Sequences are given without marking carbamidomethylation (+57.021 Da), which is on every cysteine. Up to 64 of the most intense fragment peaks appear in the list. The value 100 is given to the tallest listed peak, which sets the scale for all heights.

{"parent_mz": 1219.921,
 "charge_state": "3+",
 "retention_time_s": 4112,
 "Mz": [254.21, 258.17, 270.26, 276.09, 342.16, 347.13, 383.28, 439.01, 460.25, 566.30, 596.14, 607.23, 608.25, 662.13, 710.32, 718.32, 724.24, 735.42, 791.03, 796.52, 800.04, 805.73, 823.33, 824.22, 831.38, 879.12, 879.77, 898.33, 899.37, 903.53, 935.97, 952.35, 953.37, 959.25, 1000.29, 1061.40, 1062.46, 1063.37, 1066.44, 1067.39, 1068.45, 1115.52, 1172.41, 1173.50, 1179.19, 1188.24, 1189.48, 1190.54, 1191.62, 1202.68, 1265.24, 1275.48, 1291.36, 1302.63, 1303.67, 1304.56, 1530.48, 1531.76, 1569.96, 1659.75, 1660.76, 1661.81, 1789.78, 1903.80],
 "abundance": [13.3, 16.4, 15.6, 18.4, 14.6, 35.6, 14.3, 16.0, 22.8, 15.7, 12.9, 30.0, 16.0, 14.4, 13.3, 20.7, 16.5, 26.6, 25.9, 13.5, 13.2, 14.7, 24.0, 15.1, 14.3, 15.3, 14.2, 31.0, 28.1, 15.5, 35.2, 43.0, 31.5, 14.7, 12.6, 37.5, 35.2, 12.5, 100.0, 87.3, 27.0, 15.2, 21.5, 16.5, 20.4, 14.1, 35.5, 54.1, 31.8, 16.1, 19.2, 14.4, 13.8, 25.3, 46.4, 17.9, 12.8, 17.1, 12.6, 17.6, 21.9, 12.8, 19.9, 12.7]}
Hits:
1) IRLPDEVENPGMNSGM[Oxidation]LEEDLIQYYQFLAEK (low, 55%)
2) IRLPDEVENPGM[Oxidation]NSGMLEEDLIQYYQFLAEK (low, 45%)
The fragments leave the site open.
Protein match: Protein sel-1 homolog 1 (SEL1L, Q9UBV2)
Neutral mass: 3656.741 Da
Explained peaks, taking the likeliest candidate: 276.09: y2; 347.13: y3; 383.28: b3; 460.25: y4; 607.23: y5; 718.32: y6-NH3; 724.24: b6; 735.42: y6; 796.52: b15-H2O++; 805.73: b15++; 823.33: b7; 824.22: b7 isotope; 879.12: b16++; 898.33: y7; 952.35: b8; 953.37: b8 isotope; 1000.29: b18++; 1061.40: y8; 1066.44: b9; 1172.41: y9-NH3; 1173.50: y9-NH3 isotope; 1189.48: y9; 1302.63: y10; 1659.75: y13; 1660.76: y13 isotope

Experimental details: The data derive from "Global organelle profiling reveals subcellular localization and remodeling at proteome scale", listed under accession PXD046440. Organisms in this study: Homo sapiens and Human coronavirus OC43. The study maps the subcellular location of human proteins by immuno-capture of organelles and subcellular structures from HEK293 cells carrying CRISPR-introduced endogenous tags, followed by mass spectrometry. It also profiles how protein localization changes after infection with coronavirus OC43. A centrifugation-based nuclear/organelle/cytosol fractionation complements the immunoprecipitations. Experimental condition: strain: HEK293; material: cells. Digestion was done with trypsin. These are HCD spectra acquired on Orbitrap Fusion Lumos. Fragments were measured at unit resolution, so match them within 0.5 m/z.